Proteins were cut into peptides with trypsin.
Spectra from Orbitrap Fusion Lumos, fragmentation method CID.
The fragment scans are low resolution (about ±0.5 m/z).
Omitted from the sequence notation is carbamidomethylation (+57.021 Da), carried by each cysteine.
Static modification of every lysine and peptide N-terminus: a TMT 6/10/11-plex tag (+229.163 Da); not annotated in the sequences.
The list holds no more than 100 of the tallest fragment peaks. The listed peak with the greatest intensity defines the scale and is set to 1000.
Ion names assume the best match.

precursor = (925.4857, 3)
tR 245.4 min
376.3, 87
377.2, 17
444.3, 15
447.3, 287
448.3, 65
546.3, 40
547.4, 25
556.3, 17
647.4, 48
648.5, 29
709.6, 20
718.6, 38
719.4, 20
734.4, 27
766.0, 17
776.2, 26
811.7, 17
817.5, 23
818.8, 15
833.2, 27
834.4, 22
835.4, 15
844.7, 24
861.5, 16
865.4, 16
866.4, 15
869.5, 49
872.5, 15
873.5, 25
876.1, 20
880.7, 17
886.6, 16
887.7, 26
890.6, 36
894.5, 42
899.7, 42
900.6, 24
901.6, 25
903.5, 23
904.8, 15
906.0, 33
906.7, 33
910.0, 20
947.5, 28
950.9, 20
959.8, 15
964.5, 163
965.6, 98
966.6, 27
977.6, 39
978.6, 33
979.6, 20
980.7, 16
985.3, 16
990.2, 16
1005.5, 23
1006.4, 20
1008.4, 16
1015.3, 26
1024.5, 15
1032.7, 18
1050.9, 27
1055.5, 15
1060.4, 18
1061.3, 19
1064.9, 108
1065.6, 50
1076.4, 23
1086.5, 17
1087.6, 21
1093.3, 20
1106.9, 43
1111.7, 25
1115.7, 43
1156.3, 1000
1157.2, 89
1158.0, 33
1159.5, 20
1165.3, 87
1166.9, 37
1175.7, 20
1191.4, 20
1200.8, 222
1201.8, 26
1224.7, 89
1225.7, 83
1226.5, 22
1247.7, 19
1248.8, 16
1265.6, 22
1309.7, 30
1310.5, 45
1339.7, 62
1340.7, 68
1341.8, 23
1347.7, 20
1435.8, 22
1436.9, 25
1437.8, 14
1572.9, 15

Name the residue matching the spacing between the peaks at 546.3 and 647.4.
Gap 101.1: threonine (T), residue mass 101.0.

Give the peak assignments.
376.3 = y1+, 377.2 = y1+ M+1, 447.3 = y2+, 448.3 = y2+ M+1, 546.3 = y3+, 647.4 = y4+, 718.6 = y11++, 817.5 = y6+, 906.0 = y14++, 964.5 = b7+, 965.6 = b7+ M+1, 977.6 = y7+, 1064.9 = b17++, 1111.7 = b8+, 1224.7 = b9+, 1225.7 = b9+ M+1, 1339.7 = b10+, 1435.8 = y11+, 1436.9 = b11+, 1437.8 = b11+ M+1

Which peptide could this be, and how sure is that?
1. QSSFDAVFLDPFDVCGLTVAK | 99%

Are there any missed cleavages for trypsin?
No.

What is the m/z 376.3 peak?
What appears at m/z 376.3 is y1+, namely the last residue (K), charge 1+.

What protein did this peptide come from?
UDP-glucuronosyltransferase 1A7 (Ugt1a7, Q64633), residues 140 to 160; the same sequence is also encoded elsewhere (other genes: 2).